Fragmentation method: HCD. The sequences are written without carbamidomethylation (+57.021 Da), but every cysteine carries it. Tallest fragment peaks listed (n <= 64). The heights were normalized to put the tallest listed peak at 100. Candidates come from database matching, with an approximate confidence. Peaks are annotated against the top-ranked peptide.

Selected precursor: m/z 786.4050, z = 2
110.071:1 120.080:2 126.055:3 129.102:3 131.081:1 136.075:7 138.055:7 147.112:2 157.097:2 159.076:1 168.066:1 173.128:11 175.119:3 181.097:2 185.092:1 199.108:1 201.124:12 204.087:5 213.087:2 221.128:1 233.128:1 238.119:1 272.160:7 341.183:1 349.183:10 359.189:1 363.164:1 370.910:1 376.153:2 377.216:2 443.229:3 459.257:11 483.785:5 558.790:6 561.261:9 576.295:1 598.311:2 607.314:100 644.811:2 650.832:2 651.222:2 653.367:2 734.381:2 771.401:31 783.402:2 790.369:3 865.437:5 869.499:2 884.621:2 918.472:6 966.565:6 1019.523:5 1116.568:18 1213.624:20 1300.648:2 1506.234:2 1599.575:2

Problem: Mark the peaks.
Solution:
| m/z | ion |
|---|---|
| 120.08 | imm F |
| 131.08 | internal-AS-CO |
| 157.10 | internal-SP-CO |
| 159.08 | internal-AS |
| 173.13 | a2 |
| 175.12 | y1 |
| 181.10 | internal-PT-H2O |
| 185.09 | internal-SP |
| 199.11 | internal-PT |
| 201.12 | b2 |
| 213.09 | internal-PD |
| 272.16 | b3 |
| 341.18 | b4-H2O |
| 349.18 | y3 |
| 359.19 | b4 |
| 443.23 | internal-PPTF |
| 558.79 | y10^2 |
| 561.26 | y5 |
| 598.31 | y11-H2O^2 |
| 607.31 | y11^2 |
| 650.83 | y12^2 |
| 653.37 | internal-PPTFPI |
| 734.38 | y14-NH3^2 |
| 771.40 | y7 |
| 783.40 | b8-H2O |
| 918.47 | y8 |
| 1019.52 | y9 |
| 1116.57 | y10 |
| 1213.62 | y11 |
| 1300.65 | y12 |

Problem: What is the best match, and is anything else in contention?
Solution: SLASPPTFPIPDSSR
Posterior probability: 0.99
Could also be: none close